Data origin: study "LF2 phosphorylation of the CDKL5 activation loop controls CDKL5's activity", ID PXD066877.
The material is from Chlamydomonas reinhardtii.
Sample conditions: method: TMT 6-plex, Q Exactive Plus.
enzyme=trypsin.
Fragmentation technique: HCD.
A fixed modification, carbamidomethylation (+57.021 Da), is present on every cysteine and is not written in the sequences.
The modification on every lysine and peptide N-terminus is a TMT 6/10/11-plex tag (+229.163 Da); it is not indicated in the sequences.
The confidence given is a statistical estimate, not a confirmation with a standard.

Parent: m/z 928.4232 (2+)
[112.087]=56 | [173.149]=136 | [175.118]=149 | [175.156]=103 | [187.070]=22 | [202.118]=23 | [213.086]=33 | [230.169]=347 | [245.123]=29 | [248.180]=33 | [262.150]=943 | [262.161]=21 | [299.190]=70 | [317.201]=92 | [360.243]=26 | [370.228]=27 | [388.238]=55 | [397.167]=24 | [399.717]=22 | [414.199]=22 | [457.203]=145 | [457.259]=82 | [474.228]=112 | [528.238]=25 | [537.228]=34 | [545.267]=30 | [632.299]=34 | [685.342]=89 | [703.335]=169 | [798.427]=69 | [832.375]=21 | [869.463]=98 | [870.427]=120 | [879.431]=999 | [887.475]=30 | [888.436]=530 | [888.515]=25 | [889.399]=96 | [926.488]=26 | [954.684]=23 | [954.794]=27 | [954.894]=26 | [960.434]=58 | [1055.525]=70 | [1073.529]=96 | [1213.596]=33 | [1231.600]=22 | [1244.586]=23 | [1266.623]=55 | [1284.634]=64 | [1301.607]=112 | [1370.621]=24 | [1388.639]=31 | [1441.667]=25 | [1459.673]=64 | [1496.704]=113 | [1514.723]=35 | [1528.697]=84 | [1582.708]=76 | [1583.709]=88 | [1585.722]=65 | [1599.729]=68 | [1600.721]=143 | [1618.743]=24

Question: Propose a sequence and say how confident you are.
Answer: S[Phospho]ASGGNLAGEASAPDSR
Confidence: fairly confident

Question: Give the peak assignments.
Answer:
| m/z | ion |
|---|---|
| 112.087 | imm. R-NH3 |
| 175.118 | y1 |
| 187.070 | internal GE |
| 213.086 | internal PD |
| 230.169 | whole tag |
| 245.123 | y2-NH3 |
| 262.150 | y2 |
| 370.228 | b2-H3PO4 |
| 397.167 | b1 |
| 457.203 | y4-NH3 |
| 457.259 | b3-H3PO4 |
| 474.228 | y4 |
| 528.238 | y5-NH3 |
| 537.228 | b3-H2O |
| 545.267 | y5 |
| 632.299 | y6 |
| 685.342 | b6-H3PO4 |
| 703.335 | y7 |
| 798.427 | b7-H3PO4 |
| 832.375 | y8 |
| 869.463 | b8-H3PO4 |
| 879.431 | precursor-H3PO4 2+ |
| 889.399 | y9 |
| 926.488 | b9-H3PO4 |
| 960.434 | y10 |
| 1055.525 | b10-H3PO4 |
| 1073.529 | y11 |
| 1213.596 | b12-H3PO4 |
| 1244.586 | y13 |
| 1284.634 | b13-H3PO4 |
| 1301.607 | y14 |
| 1370.621 | y15-H2O |
| 1388.639 | y15 |
| 1441.667 | y16-H2O |
| 1459.673 | y16 |
| 1496.704 | b15-H3PO4 |

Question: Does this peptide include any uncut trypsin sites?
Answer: There are none.

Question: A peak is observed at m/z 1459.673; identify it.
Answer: m/z 1459.673 is y16: the last 16 residues (ASGGNLAGEASAPDSR), charge 1+.

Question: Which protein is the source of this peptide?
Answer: Deleted in lung and esophageal cancer protein 1 Ig-like domain-containing protein (CHLRE_06g296850v5, A0A2K3DQM4), residues 2070 to 2086.

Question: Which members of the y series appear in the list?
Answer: y1, y2, y4, y5, y6, y7, y8, y9, y10, y11, y13, y14, y15 and y16.